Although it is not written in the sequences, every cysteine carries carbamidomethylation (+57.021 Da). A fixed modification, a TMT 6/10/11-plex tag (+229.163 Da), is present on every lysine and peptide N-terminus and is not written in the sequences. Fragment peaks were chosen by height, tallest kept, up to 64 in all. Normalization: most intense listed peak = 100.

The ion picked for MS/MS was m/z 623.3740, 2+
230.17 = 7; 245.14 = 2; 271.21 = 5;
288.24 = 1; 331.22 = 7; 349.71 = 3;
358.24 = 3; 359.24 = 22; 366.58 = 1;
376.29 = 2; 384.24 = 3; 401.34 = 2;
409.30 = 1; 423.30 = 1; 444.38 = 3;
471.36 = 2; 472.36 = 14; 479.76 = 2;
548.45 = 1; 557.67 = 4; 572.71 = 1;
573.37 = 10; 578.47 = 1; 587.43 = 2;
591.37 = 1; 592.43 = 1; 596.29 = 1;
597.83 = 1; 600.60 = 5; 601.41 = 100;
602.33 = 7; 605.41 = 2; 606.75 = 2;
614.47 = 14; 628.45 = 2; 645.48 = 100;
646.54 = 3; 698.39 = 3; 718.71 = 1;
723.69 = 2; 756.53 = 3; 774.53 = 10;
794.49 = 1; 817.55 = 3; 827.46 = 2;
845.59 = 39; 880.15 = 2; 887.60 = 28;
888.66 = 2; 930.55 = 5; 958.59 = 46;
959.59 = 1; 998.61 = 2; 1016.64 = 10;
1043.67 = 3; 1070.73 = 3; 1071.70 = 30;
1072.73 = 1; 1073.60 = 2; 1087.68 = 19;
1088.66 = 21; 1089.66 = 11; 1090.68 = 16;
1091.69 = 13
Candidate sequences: {"ELEPFLLR": "99%"}
Elemental formula: C56[13C]4H97N12[15N]O15 | Precursor error: +0.2 ppm | Explained intensity: 74% | Backbone bonds with an ion: 7 of 7 | Protein: Chromodomain-helicase-DNA-binding protein 1 (CHD1, O14646) | Location: 689-696 | Protein's organism: Homo sapiens | Observed mass: 1244.733 Da | Order not shown by the fragments: none
Fragment ions: 271.21 [y2-NH3], 331.22 [a1], 359.24 [b1], 384.24 [y3-NH3], 472.36 [b2], 573.37 [a3], 601.41 [b3], 602.33 [b3 iso1], 614.47 [precursor-H2O^2+], 645.48 [y5], 646.54 [y5 iso1], 698.39 [b4], 756.53 [y6-H2O], 774.53 [y6], 817.55 [a5], 845.59 [b5], 887.60 [y7], 888.66 [y7 iso1], 930.55 [a6], 958.59 [b6], 959.59 [b6 iso1], 1043.67 [a7], 1071.70 [b7], 1072.73 [b7 iso1]

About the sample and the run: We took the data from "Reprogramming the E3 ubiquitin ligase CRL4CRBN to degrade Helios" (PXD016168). Biological source: Homo sapiens. Sample details: run type: fraction series; strain: Jurkat; material: cells; health: T-cell acute lymphoblastic leukemia cell line; time: 4 hours; tmt channels: vehicle (DMSO) x3, ALV1 1 µM, ALV2 1 µM; fraction: 24. enzyme=trypsin. The spectra come from Orbitrap Fusion Lumos, and fragmentation was by CID. Expect fragment mass errors of up to 0.5 m/z.